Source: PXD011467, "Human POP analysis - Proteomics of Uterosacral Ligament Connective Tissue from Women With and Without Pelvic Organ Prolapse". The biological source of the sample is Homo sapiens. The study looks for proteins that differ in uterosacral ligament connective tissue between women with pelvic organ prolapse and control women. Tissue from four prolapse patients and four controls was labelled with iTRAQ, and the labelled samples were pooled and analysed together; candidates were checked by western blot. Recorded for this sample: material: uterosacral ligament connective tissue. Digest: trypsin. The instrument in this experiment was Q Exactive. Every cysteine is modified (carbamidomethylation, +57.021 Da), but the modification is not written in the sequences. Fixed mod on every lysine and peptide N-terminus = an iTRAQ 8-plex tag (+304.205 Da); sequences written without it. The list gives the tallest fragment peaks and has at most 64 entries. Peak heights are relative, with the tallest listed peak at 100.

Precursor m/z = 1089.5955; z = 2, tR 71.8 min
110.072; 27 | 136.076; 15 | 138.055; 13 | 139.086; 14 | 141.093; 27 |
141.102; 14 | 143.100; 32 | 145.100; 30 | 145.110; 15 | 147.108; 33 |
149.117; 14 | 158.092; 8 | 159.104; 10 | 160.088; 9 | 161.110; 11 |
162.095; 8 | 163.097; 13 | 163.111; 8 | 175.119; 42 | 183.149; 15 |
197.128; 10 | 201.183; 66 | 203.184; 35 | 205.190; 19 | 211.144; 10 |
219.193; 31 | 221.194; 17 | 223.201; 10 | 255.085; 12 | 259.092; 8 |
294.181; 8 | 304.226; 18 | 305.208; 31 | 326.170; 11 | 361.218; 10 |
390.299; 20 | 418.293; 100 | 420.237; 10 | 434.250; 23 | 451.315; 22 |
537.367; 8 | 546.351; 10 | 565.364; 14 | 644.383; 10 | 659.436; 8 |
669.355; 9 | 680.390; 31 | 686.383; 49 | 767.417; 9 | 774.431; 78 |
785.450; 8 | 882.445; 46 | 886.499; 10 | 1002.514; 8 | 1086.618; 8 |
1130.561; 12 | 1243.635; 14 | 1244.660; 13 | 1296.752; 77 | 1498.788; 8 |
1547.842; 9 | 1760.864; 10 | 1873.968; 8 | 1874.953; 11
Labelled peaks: 175.119 is y1 +R, 361.218 is y3 +VS, 686.383 is y6 +PVE, 785.450 is y7 +V, 886.499 is y8 +T, 1086.618 is y10 +TV, 1296.752 is y12 +PI, 1498.788 is y14 +SD, 418.293 is b1 +L, 565.364 is b2 +F, 680.390 is b3 +D, 767.417 is b4 +S, 882.445 is b5 +D, 158.092 is y1-17, 669.355 is y6-17, 390.299 is a1, 537.367 is a2, 326.170 is internal-DPI
Peptide call: LFDSDPITVTVPVEVSR
Posterior probability: 0.99
Modified residues: only the fixed ones; Theoretical neutral mass: 2177.1887 Da; Error: -5.6 ppm; Cleavages seen: 11 of 16; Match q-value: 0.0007